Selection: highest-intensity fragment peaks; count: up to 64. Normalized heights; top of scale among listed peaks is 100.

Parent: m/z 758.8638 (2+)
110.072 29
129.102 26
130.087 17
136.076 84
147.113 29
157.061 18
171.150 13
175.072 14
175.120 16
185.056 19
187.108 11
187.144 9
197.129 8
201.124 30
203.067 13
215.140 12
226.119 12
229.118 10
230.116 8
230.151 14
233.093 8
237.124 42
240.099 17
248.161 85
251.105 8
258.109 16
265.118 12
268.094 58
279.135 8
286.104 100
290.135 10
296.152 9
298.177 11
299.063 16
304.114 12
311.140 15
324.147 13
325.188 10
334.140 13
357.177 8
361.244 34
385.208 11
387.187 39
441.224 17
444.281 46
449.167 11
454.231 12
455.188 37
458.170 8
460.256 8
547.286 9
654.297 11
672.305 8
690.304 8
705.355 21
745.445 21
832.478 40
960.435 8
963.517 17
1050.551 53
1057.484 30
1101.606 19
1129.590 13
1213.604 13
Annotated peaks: 147.113 is y1 +K, 248.161 is y2 +T, 361.244 is y3 +L, 444.281 is y4 +T(-18.01), 745.445 is y7 +STL, 832.478 is y8 +S, 963.517 is y9 +M, 1050.551 is y10 +S, 1213.604 is y11 +Y, 203.067 is b2 +DS, 304.114 is b3 +T, 129.102 is y1-H2O, 130.087 is y1-NH3, 230.151 is y2-H2O, 185.056 is b2-H2O, 286.104 is b3-H2O, 449.167 is b4-H2O, 175.072 is a2, 187.144 is internal TL-CO, 197.129 is internal LT(-18.01), 215.140 is internal TL, 233.093 is internal YS-H2O, 237.124 is internal TY-CO, 251.105 is internal YS, 265.118 is internal TY, 298.177 is internal TLT(-18.01), 385.208 is internal STLT(-18.01), 136.076 is imm. Y
Sequence: DSTYSMSSTLT(-18.01)LTK 85%; alternatively anything else 15%
Modifications: dehydration on T11 | Molecular formula: C64H105N15O25S | Calculated mass: 1515.7127 Da | Matched intensity: 57% | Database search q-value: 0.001

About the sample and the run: The proteins underwent trypsin digestion. The fragmentation method was HCD, and the measurements were made on Q Exactive HF.